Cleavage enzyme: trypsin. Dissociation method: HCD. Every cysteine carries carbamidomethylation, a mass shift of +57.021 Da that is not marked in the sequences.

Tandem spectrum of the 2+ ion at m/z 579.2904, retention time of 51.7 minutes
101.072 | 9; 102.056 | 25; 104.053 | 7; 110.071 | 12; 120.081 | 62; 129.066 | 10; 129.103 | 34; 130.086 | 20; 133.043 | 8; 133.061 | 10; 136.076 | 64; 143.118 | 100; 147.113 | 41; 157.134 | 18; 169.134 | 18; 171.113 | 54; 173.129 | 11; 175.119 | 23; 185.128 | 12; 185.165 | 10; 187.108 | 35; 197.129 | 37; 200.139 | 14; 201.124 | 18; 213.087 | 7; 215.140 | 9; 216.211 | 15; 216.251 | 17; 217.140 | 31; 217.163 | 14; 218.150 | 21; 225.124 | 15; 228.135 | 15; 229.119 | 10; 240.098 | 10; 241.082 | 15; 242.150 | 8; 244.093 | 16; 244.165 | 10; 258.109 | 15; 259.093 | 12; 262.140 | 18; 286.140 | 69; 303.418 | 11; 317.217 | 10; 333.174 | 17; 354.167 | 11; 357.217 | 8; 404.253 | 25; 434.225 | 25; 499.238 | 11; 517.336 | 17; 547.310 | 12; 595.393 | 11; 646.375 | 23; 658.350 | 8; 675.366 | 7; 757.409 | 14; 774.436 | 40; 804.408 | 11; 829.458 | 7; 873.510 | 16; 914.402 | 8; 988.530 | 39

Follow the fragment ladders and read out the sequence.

For precursor m/z 579.2904 and charge 2+: neutral mass 1156.566 Da.

Here is the y series, read from the C-terminus and starting from water plus a proton (19.018):
y1 147.113: +128.095 = K
y2 262.140: +115.027 = D
y3 333.174: +71.034 = A
y4 434.225: +101.051 = T
y5 547.310: +113.085 = L/I
y6 675.366: +128.056 = Q
y7 804.408: +129.042 = E
From the last y ion to the whole peptide (MH+): 353.17 = an unread stretch

b series, read from the N-terminus, beginning at a proton (1.007):
b? 225.124: +224.117 = an unread stretch
b? 354.167: +129.043 = E

Putting the steps together: [224.117 Da]EEQLTADK. This is not a full sequence. I and L are not distinguished.

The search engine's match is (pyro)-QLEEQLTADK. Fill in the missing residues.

The gap of 224.117 is (pyro)-QL, calculated 224.116.
The whole peptide comes to 1156.561 Da, against 1156.566 measured.

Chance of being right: 0.99
Interpreted peaks:
| m/z | ion |
|---|---|
| 101.072 | imm. Q |
| 102.056 | imm. E |
| 129.103 | y1-H2O |
| 130.086 | y1-NH3 |
| 147.113 | y1 |
| 197.129 | a2 |
| 225.124 | b2 |
| 262.140 | y2 |
| 333.174 | y3 |
| 354.167 | b3 |
| 434.225 | y4 |
| 547.310 | y5 |
| 675.366 | y6 |
| 804.408 | y7 |
Likely also present: GLDVQEISVAK [z=2] - b2 171.113, y2 218.150, b3 286.140, y3 317.217, y4 404.253, y5 517.336, y6 646.375, y7 774.436, y8 873.510, y9 988.530